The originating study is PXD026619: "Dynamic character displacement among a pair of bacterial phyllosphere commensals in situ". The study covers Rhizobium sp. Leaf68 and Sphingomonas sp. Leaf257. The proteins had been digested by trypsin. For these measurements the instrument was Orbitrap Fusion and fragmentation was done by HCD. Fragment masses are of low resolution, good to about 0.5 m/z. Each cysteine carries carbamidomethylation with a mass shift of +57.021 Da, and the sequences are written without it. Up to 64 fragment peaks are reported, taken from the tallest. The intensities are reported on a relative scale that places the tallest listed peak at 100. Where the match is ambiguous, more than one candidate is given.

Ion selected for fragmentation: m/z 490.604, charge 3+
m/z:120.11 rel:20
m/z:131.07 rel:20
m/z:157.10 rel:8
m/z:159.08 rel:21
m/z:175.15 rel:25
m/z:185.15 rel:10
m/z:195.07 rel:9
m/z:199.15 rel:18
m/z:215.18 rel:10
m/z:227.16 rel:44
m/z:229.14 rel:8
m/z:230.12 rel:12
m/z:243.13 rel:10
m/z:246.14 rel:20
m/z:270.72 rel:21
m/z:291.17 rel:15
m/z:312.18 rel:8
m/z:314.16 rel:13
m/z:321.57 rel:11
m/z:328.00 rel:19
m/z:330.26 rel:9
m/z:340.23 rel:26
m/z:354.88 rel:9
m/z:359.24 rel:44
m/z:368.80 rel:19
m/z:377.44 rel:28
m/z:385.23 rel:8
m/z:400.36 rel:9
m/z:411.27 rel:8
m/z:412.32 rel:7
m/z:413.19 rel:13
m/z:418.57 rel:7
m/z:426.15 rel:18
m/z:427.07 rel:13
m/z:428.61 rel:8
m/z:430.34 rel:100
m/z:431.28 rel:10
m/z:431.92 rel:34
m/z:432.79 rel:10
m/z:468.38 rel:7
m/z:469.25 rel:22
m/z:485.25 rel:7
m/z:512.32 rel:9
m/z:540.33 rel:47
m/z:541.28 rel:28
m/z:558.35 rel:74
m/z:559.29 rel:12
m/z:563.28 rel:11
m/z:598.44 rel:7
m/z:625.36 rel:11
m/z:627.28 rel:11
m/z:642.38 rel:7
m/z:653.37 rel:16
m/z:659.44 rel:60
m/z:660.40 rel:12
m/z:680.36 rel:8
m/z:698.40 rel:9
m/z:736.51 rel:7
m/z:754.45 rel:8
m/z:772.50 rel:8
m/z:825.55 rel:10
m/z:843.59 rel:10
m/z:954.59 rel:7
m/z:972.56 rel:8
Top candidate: ASPEIEALTQALAR (0.99)
Modifications: none | Molecular formula: C63H108N18O22 | Cleavages seen: 11 of 13 | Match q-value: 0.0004 | Source protein: Recombination protein RecR (recR, A0ABU5LLM6) | Precursor neutral mass: 1468.790 Da | Order not shown by the fragments: A1-S2, P3-E4
Labelled peaks: y4 430.34; y5 558.35; y6 659.44; y5-H2O 540.33; y3 359.24; y1 175.15; b2 159.08; y2 246.14; a2 131.07; y5 iso1 559.29; y6 iso1 660.40; b6 627.28; y4 iso1 431.28; y8 843.59; y8-H2O 825.55; b7 698.40; y6^2+ 330.26; y9 972.56; b7-H2O 680.36; y2-NH3 229.14; y1-H2O 157.10; y7 772.50; b4 385.23; y7-H2O 754.45; y9-H2O 954.59; y6-NH3 642.38